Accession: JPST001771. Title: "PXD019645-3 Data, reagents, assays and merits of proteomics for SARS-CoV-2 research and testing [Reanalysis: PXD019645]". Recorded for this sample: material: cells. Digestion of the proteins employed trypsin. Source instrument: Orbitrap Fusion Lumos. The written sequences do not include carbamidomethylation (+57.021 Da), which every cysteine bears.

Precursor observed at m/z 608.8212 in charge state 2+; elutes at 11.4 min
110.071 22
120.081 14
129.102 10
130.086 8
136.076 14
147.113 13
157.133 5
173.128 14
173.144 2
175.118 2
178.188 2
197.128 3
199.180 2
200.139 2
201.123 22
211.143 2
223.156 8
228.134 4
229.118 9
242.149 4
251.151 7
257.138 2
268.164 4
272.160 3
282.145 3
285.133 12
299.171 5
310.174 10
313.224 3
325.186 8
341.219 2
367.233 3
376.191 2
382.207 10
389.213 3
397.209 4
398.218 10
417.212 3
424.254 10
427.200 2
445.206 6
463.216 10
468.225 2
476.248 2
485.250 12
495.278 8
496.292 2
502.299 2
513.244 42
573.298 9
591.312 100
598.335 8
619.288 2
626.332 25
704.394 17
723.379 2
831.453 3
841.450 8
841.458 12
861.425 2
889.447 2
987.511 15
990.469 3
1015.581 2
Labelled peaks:
y1 +K: 147.113
y2 +Y: 310.174
y3 +S: 397.209
y5 +PP: 591.312
y6 +I: 704.394
y7 +H: 841.458
b2 +DL: 229.118
b3 +F: 376.191
b4 +H: 513.244
b5 +I: 626.332
b6 +P: 723.379
y1-18: 129.102
y1-17: 130.086
y4-18: 476.248
y5-18: 573.298
b8-18: 889.447
a2: 201.123
a4: 485.250
a5: 598.335
IP internal: 211.143
HI-28 internal: 223.156
HI internal: 251.151
FH-28 internal: 257.138
PPS internal: 282.145
FH internal: 285.133
LFH internal: 398.218
PPSY internal: 445.206
immonium H: 110.071
immonium F: 120.081
immonium Y: 136.076
Candidate peptides:
1) DLFHIPPSYK 0.99
Modified residues: none
Elemental formula: C59H85N13O15
Error: -0.8 ppm
Intensity explained: 73%
Observed mass: 1215.628 Da
Residues whose order the peaks leave open: D1-L2